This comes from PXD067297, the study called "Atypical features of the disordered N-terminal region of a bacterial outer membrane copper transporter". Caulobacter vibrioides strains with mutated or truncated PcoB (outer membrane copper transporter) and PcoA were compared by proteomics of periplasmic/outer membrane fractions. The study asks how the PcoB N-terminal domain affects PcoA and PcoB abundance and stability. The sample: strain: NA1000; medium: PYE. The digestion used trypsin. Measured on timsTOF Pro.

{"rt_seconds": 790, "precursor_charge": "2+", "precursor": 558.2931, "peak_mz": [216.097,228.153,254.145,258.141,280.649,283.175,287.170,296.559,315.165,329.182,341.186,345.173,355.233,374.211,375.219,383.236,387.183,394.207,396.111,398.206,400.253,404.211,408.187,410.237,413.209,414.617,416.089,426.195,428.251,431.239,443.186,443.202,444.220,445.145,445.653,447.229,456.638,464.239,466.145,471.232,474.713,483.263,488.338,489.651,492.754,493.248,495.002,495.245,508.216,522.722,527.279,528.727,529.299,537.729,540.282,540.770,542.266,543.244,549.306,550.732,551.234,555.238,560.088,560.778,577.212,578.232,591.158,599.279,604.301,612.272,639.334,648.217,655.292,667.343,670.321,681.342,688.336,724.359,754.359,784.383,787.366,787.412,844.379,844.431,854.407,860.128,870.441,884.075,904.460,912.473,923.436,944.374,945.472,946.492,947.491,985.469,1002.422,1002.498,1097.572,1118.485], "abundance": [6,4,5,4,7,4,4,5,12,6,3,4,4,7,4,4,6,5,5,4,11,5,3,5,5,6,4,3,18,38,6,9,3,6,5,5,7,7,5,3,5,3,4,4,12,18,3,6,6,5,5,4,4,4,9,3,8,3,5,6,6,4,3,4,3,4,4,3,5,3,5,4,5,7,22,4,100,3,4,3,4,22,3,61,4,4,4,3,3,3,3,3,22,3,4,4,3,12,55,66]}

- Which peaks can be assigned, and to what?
  216.097 [int(GTG)], 315.165 [int(GTGV)], 329.182 [b4], 374.211 [y4], 394.207 [y8++], 400.253 [a5], 410.237 [b5-H2O], 428.251 [b5], 431.239 [y5], 464.239 [y10-H2O++], 492.754 [y11-H2O++], 493.248 [y11-NH3++], 542.266 [y6-NH3], 667.343 [b7-H2O], 670.321 [y7-H2O], 688.336 [y7], 724.359 [b8-H2O], 787.412 [y8], 844.431 [y9], 870.441 [b10], 945.472 [y10], 985.469 [y11-NH3], 1002.498 [y11]

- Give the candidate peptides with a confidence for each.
  IGTGVEQGGAAR
Probability: 0.99

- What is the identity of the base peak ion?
  Peak m/z 688.336 -> y7: the last 7 residues (EQGGAAR), charge 1+.